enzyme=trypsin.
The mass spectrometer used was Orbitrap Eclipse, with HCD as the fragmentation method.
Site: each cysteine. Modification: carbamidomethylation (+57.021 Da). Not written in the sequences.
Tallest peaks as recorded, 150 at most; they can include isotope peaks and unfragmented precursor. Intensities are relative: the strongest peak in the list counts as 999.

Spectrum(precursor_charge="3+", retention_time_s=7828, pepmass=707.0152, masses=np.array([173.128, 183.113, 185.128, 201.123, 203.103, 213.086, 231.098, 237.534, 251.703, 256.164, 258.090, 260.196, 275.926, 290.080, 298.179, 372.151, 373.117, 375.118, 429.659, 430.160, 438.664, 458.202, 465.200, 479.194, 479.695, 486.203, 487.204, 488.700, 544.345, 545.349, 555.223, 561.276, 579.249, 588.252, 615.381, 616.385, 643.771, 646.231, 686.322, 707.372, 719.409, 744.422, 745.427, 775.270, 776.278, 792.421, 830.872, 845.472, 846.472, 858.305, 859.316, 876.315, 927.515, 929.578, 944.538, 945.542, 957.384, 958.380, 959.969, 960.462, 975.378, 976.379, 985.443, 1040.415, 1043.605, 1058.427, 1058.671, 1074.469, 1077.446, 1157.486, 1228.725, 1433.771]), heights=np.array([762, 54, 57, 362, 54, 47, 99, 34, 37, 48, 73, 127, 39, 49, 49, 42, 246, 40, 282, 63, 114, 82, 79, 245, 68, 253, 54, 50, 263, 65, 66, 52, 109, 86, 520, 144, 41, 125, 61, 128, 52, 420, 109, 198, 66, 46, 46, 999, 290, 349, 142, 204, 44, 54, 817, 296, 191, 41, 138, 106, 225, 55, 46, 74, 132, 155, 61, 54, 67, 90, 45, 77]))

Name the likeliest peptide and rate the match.
  SLPCDICETVVTEAGNLLK (almost certain, 99%)

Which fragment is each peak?
a2 at 173.128, b2-H2O at 183.113, b2 at 201.123, int ET-CO at 203.103, int ET-H2O at 213.086, int ET at 231.098, int PC at 258.090, y2 at 260.196, int CE at 290.080, b3 at 298.179, int EAGN at 372.151, int PCD at 373.117, b4 at 458.202, int LPCD at 486.203, int LPCD M+1 at 487.204, y5 at 544.345, y5 M+1 at 545.349, b5-H2O at 555.223, y6 at 615.381, y6 M+1 at 616.385, int PCDIC at 646.231, b6 at 686.322, y7 at 744.422, y7 M+1 at 745.427, int PCDICE at 775.270, int PCDICE M+1 at 776.278, y8 at 845.472, y8 M+1 at 846.472, y9-NH3 at 927.515, y9 at 944.538, y9 M+1 at 945.542, b8-H2O at 957.384, b8-H2O M+1 at 958.380, y17^2 at 959.969, y17^2 M+1 at 960.462, b8 at 975.378, b8 M+1 at 976.379, y10 at 1043.605, b9-H2O at 1058.427, b10-H2O at 1157.486

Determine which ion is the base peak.
The ion y8 accounts for m/z 845.472: the last 8 residues (TEAGNLLK), charge 1+.

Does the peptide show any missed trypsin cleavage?
The peptide contains none.

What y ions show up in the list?
y2, y5, y6, y7, y8, y9, y10 and y17.

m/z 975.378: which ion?
At m/z 975.378: b8, corresponding to the first 8 residues (SLPCDICE), charge 1+.